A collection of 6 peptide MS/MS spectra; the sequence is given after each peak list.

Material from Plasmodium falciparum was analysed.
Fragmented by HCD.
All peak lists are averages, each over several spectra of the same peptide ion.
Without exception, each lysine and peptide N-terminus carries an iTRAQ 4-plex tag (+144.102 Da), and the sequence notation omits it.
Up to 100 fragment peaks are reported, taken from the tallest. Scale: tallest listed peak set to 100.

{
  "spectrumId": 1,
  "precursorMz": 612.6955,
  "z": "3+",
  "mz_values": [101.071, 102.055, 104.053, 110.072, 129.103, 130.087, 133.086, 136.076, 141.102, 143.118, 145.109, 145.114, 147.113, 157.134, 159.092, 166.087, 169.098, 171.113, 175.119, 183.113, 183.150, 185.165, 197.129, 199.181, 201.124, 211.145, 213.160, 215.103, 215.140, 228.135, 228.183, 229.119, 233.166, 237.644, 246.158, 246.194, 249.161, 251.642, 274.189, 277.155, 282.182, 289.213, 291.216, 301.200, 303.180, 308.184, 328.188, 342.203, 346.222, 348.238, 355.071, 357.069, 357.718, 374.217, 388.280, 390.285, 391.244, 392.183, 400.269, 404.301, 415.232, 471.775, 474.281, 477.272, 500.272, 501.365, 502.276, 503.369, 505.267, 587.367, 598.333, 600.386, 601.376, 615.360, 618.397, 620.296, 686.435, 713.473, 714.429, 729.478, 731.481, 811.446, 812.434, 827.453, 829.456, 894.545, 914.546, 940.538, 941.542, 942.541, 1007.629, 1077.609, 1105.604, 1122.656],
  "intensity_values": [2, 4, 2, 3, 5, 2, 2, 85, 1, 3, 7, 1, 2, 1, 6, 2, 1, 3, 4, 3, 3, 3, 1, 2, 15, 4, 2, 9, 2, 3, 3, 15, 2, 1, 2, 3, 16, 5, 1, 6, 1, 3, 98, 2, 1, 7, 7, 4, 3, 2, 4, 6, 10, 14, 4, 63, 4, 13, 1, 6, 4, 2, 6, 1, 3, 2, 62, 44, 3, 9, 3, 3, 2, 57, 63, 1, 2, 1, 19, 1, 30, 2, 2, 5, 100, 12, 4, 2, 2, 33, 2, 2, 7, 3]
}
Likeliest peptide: TGAQLVDLYIDLVK (99%)
Protein's organism: Plasmodium falciparum
Assignments:
829.456: b7+
291.216: y1+
136.076: imm Y
390.285: y2+
618.397: y4+
502.276: b4+
615.360: b5+
503.369: y3+
942.541: b8+
731.481: y5+
714.429: b6+
249.161: int(LY-CO)
229.119: int(DL)
201.124: int(DL-CO)
374.217: b3+
392.183: int(DLY)
894.545: y6+
587.367: a5+
215.103: int(VD)
1105.604: b9+
328.188: int(LVD)
145.109: cleaved tag
277.155: int(LY)
474.281: a4+
342.203: int(IDL)
914.546: a8+
185.165: int(LV-CO)
1122.656: y8+
600.386: y4-H2O+
346.222: a3+
598.333: b5-NH3+
505.267: int(DLYI)
246.158: b1+
1077.609: a9+
812.434: b7-NH3+
213.160: int(LV)
686.435: a6+
101.071: imm Q
1007.629: y7+
811.446: b7-H2O+
303.180: b2+
713.473: y5-H2O+
274.189: y1-NH3+

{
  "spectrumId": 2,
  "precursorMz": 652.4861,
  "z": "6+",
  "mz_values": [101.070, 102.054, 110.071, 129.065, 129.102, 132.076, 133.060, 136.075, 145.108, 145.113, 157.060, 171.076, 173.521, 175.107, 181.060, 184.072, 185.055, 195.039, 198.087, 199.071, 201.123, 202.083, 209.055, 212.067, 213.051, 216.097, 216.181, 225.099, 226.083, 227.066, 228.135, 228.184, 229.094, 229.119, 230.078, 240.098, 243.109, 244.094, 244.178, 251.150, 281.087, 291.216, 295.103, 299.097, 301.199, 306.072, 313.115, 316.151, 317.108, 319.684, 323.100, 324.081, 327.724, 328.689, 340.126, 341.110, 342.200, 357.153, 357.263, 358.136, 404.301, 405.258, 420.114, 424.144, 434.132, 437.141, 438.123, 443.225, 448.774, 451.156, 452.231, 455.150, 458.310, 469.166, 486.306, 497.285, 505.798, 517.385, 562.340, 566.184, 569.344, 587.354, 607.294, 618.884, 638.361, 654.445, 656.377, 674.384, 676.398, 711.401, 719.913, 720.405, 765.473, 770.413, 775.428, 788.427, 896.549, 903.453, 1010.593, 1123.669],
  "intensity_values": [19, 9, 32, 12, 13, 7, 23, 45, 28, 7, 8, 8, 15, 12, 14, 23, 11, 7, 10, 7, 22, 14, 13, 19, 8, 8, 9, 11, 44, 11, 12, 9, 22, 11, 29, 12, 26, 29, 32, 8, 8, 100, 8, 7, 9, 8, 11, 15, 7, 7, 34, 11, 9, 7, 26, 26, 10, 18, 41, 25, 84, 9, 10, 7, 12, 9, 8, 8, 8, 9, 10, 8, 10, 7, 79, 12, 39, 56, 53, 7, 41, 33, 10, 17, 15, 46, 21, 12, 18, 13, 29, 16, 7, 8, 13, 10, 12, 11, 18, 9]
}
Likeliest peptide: VIETSNDQNQNNQNDQNDQQSDILNNQHLLK (99%)
Assignments:
291.216: y1+
404.301: y2+
486.306: b3+
517.385: y3+
562.340: y8++
654.445: y4+
357.263: b2+
569.344: b4-H2O+
505.798: y7++
587.354: b4+
110.071: imm H
244.178: b1+
230.078: int(ND)
244.094: int(DQ)
719.913: y11++
145.108: cleaved tag
243.109: int(QN)
358.136: int(NDQ)
184.072: int(SN-H2O)
229.094: int(NN)
201.123: int(DI-CO)
656.377: b5-H2O+
101.070: imm Q
676.398: y10++
357.153: int(NQN)
1010.593: y7+
618.884: y9++
720.405: y11++ isotope
316.151: int(SDI)
202.083: int(SN)
775.428: y12-NH3++
711.401: y11-NH3++
674.384: b5+
896.549: y6+
497.285: y7-NH3++
228.135: int(LN)
903.453: b7+
229.119: int(DI)
458.310: a3+
198.087: int(QS-H2O)
788.427: b6+
342.200: int(DIL)
216.181: a1+
102.054: imm E
327.724: y4++
1123.669: y8+
770.413: b6-H2O+
448.774: y6++
251.150: int(HL)
216.097: int(QS)
765.473: y5-NH3+
299.097: int(SND-H2O)
317.108: int(SND)

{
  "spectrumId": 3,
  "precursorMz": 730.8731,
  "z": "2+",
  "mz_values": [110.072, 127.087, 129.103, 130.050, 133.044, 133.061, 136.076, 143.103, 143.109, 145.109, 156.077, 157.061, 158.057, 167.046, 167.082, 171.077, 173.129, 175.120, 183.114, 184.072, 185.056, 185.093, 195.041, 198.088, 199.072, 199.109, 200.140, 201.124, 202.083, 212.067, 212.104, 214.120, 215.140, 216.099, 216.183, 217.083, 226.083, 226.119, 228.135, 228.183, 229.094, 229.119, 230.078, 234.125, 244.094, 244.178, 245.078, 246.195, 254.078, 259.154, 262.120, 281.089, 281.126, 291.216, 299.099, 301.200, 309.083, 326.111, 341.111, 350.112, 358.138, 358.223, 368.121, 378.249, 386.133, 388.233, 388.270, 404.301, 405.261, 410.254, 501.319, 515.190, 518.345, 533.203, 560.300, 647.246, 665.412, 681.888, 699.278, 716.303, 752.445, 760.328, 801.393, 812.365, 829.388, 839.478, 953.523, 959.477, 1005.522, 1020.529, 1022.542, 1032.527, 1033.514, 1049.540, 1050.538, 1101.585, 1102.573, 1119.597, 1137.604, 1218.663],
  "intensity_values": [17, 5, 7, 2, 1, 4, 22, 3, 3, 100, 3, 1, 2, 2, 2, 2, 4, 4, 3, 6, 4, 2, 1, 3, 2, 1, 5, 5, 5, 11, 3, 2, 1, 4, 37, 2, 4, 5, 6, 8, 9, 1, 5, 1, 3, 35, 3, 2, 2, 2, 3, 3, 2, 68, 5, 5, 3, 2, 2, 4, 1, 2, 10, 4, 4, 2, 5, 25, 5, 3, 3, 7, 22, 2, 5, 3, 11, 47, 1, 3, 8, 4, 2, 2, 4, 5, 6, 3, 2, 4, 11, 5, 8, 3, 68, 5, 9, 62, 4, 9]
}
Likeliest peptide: VPS(ph)NSSFNIK (98%)
Assignments:
145.109: cleaved tag
291.216: y1+
1119.597: y9-H3PO4+
681.888: prec-H3PO4++
216.183: a1+
244.178: b1+
404.301: y2+
518.345: y3+
665.412: y4+
1022.542: y8-H3PO4+
752.445: y5+
184.072: int(NS-H2O)
953.523: y7+
228.135: int(NI)
560.300: y9-H3PO4++
839.478: y6+
202.083: int(NS)
200.140: int(NI-CO)
501.319: y3-NH3+
410.254: b3-H3PO4+
959.477: b8-H3PO4+
262.120: int(FN)
234.125: int(FN-CO)

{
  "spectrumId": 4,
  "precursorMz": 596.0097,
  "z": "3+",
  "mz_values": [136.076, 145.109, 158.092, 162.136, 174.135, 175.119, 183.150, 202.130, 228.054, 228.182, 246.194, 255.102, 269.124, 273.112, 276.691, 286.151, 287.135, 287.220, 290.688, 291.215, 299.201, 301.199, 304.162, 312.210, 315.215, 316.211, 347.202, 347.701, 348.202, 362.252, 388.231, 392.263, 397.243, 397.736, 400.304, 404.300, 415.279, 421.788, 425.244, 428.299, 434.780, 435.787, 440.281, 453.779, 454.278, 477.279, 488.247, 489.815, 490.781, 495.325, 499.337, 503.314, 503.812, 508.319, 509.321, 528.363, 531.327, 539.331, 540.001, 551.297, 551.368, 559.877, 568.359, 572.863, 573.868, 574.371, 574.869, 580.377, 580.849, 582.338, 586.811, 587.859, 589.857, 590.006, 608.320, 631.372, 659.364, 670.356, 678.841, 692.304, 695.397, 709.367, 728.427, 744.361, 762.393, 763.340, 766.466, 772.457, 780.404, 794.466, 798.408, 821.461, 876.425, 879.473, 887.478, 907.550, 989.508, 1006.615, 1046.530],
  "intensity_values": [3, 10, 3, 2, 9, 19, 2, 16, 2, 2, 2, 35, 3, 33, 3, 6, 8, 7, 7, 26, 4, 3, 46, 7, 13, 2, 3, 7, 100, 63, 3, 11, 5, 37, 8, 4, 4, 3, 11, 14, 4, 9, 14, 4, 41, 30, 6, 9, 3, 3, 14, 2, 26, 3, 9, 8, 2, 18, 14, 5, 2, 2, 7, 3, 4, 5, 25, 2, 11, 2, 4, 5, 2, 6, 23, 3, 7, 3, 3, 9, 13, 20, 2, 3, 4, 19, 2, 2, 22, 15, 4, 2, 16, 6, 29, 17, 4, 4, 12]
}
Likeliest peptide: YKDVLVATMDAK (99%)
Assignments:
348.202: b3++
362.252: y2+
454.278: b5++
397.736: b4++
477.279: y3+
503.812: b6++
291.215: y1+
608.320: y4+
780.404: y6+
709.367: y5+
539.331: b7++
907.550: b5+
794.466: b4+
695.397: b3+
580.849: b8-H2O++
145.109: cleaved tag
290.688: b2++
590.006: prec-H2O+++
879.473: y7+
1006.615: b6+
762.393: y6-H2O+
136.076: imm Y
388.231: int(KD)
589.857: b8++
766.466: a4+

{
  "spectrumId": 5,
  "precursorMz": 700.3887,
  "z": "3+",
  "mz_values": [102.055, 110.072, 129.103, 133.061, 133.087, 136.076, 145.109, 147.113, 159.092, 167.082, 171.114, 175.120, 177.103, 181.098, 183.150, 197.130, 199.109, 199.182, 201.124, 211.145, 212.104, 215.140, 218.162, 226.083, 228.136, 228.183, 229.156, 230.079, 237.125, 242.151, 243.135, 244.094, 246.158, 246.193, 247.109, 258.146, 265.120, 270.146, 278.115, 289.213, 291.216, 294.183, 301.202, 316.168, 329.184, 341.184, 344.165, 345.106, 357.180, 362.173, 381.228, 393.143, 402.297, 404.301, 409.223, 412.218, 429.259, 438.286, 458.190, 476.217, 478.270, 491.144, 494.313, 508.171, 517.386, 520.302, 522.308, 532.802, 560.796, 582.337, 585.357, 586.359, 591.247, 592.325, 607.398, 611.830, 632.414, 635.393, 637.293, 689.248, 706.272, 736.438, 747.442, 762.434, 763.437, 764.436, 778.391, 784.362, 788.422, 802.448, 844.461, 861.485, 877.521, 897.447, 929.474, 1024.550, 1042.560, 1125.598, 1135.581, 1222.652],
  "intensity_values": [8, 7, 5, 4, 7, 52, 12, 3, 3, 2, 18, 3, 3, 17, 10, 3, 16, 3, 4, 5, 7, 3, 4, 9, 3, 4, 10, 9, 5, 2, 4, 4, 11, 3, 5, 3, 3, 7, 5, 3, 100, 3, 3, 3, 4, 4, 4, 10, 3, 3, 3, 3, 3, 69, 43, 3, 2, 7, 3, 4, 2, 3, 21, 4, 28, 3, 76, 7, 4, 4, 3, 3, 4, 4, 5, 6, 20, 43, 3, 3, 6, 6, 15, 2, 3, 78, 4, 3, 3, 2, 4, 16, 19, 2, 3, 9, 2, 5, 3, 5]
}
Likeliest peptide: TYILELPTYNDDIIK (99%)
Assignments:
291.216: y1+
764.436: b5+
522.308: b3+
404.301: y2+
136.076: imm Y
409.223: b2+
635.393: b4+
517.386: y3+
494.313: a3+
632.414: y4+
877.521: b6+
171.114: int(PT-CO)
181.098: int(PT-H2O)
199.109: int(PT)
861.485: y6+
747.442: y5+
145.109: cleaved tag
246.158: b1+
345.106: int(NDD)
183.150: int(LP-CO)
230.079: int(ND)
1024.550: y7+
102.055: imm E
611.830: y9++
736.438: a5+
706.272: int(PTYNDD)
278.115: int(YN)
237.125: int(TY-CO)
1125.598: y8+
211.145: int(LP)
247.109: int(TY-H2O)
607.398: a4+
1222.652: y9+
243.135: int(LE)
508.171: int(YNDD)
344.165: int(PTY-H2O)
844.461: y6-NH3+
591.247: int(PTYND)
476.217: int(PTYN)
218.162: a1+
393.143: int(YND)
215.140: int(LE-CO)
381.228: a2+
458.190: int(NDDI)
265.120: int(TY)
362.173: int(PTY)

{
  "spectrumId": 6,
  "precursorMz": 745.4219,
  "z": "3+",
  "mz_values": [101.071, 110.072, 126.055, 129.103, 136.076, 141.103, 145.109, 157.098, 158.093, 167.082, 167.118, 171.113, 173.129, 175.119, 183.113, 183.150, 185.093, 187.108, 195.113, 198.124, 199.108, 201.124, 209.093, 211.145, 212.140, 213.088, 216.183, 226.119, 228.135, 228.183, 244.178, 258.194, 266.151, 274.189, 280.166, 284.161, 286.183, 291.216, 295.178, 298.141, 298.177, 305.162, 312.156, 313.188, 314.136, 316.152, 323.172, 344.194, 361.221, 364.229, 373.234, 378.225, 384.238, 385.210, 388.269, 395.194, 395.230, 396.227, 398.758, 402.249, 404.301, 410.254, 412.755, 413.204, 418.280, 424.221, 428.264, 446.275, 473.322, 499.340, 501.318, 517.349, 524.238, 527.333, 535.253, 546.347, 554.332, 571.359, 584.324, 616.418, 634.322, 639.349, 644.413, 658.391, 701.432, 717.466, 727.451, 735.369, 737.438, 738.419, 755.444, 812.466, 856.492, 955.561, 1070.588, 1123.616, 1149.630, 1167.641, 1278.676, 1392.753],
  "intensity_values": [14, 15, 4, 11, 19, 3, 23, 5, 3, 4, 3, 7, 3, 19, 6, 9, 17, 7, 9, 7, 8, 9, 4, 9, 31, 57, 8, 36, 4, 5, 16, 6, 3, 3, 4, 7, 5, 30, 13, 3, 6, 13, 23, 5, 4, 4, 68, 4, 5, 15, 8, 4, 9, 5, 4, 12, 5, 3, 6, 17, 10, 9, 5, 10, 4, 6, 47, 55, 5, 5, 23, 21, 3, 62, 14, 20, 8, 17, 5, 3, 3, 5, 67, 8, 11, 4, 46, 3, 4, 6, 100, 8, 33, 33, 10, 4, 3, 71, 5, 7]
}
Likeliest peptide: VTTVVTPPQPDVTPSPLSVR (99%)
Protein's organism: Plasmodium falciparum
Assignments:
755.444: y7+
1167.641: y11+
323.172: int(PPQ)
644.413: b5+
527.333: b4-H2O+
213.088: int(PD)
446.275: b3+
428.264: b3-H2O+
727.451: b6-H2O+
226.119: int(PQ)
955.561: y9+
856.492: y8+
145.109: cleaved tag
312.156: int(PDV)
175.119: y1+
571.359: y5+
185.093: int(PS)
244.178: b1+
535.253: int(PPQPD)
101.071: imm Q
413.204: int(PDVT)
1070.588: y10+
183.150: int(PL-CO)
195.113: int(PP)
201.124: int(TV)
211.145: int(PL)
216.183: a1+
658.391: y6+
199.108: int(TP)
554.332: y5-NH3+
1392.753: y13+
198.124: int(PQ-CO)
171.113: int(TP-CO)
187.108: int(SV)
738.419: y7-NH3+
183.113: int(TV-H2O)
424.221: int(TPPQ)
298.177: int(VTP)
361.221: y3+
584.324: y11++
395.230: int(VTPP)
157.098: int(PS-CO)
286.183: y5++
1278.676: y12-NH3+
639.349: y12-H2O++
385.210: int(VTPS)
737.438: y7-H2O+
316.152: int(DVT)
378.225: y7++
280.166: int(VTP-H2O)
418.280: a3+
344.194: y3-NH3+
167.082: int(PS-H2O)
274.189: y2+
634.322: int(PPQPDV)
173.129: int(TV-CO)
167.118: int(PP-CO)
298.141: int(DVT-H2O)
616.418: a5+
158.093: y1-NH3+
1149.630: y11-H2O+